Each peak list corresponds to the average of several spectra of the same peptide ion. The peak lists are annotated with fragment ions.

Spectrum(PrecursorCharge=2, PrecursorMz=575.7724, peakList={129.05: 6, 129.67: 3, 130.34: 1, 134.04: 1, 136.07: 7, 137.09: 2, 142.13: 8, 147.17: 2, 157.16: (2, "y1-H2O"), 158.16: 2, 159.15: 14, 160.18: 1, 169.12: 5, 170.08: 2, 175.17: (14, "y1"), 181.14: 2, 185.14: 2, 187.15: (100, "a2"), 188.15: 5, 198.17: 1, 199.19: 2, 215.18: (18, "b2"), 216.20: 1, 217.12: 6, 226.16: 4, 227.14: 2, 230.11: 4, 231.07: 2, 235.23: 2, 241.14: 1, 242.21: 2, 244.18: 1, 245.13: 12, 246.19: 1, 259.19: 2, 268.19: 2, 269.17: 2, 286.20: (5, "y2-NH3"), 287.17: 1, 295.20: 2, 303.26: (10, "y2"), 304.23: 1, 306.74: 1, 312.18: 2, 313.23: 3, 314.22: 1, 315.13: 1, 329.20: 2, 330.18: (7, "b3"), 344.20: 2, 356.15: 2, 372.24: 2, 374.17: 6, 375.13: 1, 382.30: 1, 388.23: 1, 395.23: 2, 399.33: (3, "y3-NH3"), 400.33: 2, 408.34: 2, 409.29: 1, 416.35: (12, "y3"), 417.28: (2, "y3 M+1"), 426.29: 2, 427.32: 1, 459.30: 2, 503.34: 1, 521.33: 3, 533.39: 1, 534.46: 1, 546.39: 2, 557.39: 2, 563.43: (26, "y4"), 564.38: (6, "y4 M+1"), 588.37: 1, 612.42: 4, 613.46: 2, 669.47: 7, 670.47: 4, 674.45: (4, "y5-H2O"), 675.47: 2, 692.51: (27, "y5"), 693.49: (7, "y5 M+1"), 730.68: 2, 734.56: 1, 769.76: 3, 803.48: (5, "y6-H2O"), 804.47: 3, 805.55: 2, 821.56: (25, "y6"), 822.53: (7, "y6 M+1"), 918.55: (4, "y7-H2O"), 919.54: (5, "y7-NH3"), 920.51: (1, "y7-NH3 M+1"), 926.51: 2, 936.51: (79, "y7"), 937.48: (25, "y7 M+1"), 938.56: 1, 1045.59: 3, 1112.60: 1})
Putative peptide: DVDEEFLQR
Match probability: 99%
Mods: none
Elemental formula: C49H75N13O19
Calculated monoisotopic mass: 1149.5302 Da
Residues the ladder does not order: D1-V2

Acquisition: The biological material was derived from Zea mays. Frag. method: HCD. Fragment tolerance: 0.5 m/z.